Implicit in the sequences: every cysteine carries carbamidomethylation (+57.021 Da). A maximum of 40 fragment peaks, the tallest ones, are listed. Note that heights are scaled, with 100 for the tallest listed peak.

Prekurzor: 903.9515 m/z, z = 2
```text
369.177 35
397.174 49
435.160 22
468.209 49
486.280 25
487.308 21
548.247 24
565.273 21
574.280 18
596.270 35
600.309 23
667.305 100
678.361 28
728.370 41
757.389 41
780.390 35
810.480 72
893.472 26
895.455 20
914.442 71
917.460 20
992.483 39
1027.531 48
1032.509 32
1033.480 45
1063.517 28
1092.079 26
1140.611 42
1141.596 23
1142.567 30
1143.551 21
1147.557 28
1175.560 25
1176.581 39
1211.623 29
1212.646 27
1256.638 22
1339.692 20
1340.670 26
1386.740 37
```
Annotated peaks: 600.309 (y6), 728.370 (y8), 914.442 (y10), 1027.531 (y11), 1140.611 (y12), 1211.623 (y13), 1339.692 (y14), 397.174 (b4), 468.209 (b5), 596.270 (b6), 667.305 (b7), 780.390 (b8), 893.472 (b9), 369.177 (a4), 895.455 (p-NH3^2+)
Top hit: [-17.0265]-QADVAQALIDAGANPNAGK
Estimated probability: 0.90
Also possible: none
Elemental formula: C76H123N23O28 | Precursor error: -1.3 ppm | Intensity explained: 46% | Cleavages seen: 8 of 18 | Observed mass: 1805.888 Da | Order taken from the database: Q1-V4, D10-A11, G12-A13, N14-K19

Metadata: Sample origin: Myxococcus xanthus DK 1622. Sample details: strain: DK1622 background; material: cells. The protease here was trypsin. Tandem mass spectra were obtained on Orbitrap Exploris 480 by means of HCD fragmentation.